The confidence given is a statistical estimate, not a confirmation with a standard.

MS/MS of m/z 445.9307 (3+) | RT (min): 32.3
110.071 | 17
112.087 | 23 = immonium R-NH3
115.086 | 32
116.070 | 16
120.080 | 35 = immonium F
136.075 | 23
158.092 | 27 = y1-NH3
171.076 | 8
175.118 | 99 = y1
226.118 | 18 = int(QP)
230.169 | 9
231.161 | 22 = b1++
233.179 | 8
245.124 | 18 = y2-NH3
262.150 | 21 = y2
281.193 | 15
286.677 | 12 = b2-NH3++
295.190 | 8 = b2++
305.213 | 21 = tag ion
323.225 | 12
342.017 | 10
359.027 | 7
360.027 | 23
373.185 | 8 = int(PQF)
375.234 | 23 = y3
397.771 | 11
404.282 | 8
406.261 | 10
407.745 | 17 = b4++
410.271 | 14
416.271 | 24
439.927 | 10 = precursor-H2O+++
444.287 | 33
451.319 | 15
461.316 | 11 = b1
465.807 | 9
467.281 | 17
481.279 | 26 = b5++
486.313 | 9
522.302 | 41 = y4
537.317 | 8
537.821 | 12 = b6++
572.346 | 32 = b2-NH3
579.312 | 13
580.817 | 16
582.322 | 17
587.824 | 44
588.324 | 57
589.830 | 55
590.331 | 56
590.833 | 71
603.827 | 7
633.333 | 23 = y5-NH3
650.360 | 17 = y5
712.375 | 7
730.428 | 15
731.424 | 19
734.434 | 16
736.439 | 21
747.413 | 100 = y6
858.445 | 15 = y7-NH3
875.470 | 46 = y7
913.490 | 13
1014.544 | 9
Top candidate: [TMTpro]-RQPQFISR, probability 0.99
Formula: C53[13C]7H99N17[15N]2O15 | Calculated mass: 1334.7744 Da | Precursor error: -3.1 ppm | Cleavages seen: 7 of 7 | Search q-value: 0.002 | Protein match: Vitronectin (VTN, P04004) | Protein positions: 330-337 | Measured neutral mass: 1334.770 Da | Specificity: one end was not made by the enzyme | Stretches of unproven order: none

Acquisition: The sample was obtained from Homo sapiens. Protease used: trypsin. Note that the data were acquired on Orbitrap Exploris 480 with HCD fragmentation.